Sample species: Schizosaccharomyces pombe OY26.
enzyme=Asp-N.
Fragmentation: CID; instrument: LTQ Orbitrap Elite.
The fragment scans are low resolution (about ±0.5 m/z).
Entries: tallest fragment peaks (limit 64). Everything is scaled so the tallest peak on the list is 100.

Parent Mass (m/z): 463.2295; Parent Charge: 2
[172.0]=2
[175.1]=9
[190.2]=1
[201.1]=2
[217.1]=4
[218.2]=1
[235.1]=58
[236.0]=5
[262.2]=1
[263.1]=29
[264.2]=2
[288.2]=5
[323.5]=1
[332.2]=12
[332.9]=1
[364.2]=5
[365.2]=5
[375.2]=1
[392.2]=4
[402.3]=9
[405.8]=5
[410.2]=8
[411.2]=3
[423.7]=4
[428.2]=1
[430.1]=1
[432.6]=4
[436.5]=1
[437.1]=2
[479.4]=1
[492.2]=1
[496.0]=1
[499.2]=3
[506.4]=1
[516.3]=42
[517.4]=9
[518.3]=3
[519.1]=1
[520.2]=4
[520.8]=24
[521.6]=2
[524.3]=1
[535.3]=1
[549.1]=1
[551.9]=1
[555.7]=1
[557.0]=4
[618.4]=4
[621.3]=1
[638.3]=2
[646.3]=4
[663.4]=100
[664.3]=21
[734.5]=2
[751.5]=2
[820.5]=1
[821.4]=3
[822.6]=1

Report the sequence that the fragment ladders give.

Neutral mass 924.444 Da (precursor m/z 463.2295, 2+).

y series from the C-terminal end, starting value H2O + H+ (19.018):
y1 175.1: +156.1 = R
y2 288.2: +113.1 = L/I
y3 402.3: +114.1 = N
y4 516.3: +114.0 = N
y5 663.4: +147.1 = F
Step from the final y ion to the whole peptide (MH+): 262.1 = tentatively D + F, or D + M(+15.99), or M + M, or V + Y, order unknown

The b series is read from the N-terminus and starts from a proton (1.007):
b2 263.1: +262.1 = tentatively D + F, or D + M(+15.99), or M + M, or V + Y, order unknown
b3 410.2: +147.1 = F

These singly charged ions give only part of the sequence: <262.1>FNNLR. Each L may be isoleucine.

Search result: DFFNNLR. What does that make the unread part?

The gap of 262.1 is DF, calculated 262.095.
Total: 924.445 Da calculated, 924.444 Da from the precursor.

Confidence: 0.99
Assignments: 663.4 [y5]; 235.1 [a2]; 516.3 [y4]; 263.1 [b2]; 664.3 [y5 isotope]; 332.2 [y5++]; 517.4 [y4 isotope]; 402.3 [y3]; 175.1 [y1]; 410.2 [b3]; 288.2 [y2]; 405.8 [y6++]; 392.2 [b3-H2O]; 646.3 [y5-NH3]; 499.2 [y4-NH3]